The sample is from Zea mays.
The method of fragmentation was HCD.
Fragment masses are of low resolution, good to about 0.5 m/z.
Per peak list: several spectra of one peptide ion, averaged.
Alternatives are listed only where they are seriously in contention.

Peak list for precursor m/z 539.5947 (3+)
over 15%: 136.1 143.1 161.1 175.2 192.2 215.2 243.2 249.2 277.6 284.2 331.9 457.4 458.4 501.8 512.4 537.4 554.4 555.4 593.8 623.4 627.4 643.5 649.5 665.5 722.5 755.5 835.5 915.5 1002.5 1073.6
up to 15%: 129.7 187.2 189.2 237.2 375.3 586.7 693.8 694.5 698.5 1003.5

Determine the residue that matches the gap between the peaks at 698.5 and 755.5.
The observed gap, 57.0, agrees with the residue mass of glycine (G), 57.0.

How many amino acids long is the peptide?
15 residues.

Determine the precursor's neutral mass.
Computed: 1615.762 Da. Method: (m/z − 1.00728) × 3.

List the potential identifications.
STLELASC[+57.0215]GADHTVR
Posterior probability: 99%

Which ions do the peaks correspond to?
755.5 = y7, 537.4 = y10^2+, 1002.5 = y9, 512.4 = y4, 501.8 = y9^2+, 175.2 = y1, 593.8 = y11^2+, 1073.6 = y10, 915.5 = y8, 284.2 = b3-H2O, 649.5 = y12-H2O^2+, 627.4 = y5, 161.1 = a2, 375.3 = y3, 189.2 = b2, 698.5 = y6, 1003.5 = y9 isotope

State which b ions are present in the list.
b2.

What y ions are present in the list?
y1, y3, y4, y5, y6, y7, y8, y9, y10 and y11.